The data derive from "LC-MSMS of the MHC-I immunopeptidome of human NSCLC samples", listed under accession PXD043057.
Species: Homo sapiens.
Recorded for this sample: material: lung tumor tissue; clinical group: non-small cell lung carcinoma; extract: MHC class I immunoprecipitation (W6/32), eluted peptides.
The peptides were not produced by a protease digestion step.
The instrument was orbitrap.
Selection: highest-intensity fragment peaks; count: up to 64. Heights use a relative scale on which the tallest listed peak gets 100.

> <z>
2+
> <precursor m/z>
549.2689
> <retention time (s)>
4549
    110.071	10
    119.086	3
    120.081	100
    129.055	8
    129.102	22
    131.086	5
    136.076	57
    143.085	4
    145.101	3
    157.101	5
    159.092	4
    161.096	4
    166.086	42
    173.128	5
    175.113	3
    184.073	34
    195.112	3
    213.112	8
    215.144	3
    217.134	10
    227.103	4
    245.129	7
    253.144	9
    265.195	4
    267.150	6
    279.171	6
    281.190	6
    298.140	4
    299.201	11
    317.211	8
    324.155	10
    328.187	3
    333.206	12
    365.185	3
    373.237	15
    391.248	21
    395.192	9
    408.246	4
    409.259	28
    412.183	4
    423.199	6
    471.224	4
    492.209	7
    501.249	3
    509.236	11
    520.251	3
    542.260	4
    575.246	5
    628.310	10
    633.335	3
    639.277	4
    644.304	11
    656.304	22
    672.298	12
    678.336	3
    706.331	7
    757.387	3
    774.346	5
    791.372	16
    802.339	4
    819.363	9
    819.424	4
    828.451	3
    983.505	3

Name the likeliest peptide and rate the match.
FPPEANYLF, 99%

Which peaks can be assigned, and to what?
mz,ion
120.081,imm(F)
136.076,imm(Y)
166.086,y1+
656.304,b6+
791.372,a7+
672.298,internal PPEANY
509.236,internal PPEAN
324.155,internal PPE
217.134,a2+
628.310,a6+
395.192,internal PPEA
819.363,b7+
245.129,b2+
279.171,y2+
575.246,internal PEANY
802.339,b7-NH3+
412.183,internal PEAN
542.260,b5+
471.224,b4+
227.103,internal PE
298.140,internal PEA
639.277,b6-NH3+
195.112,internal PP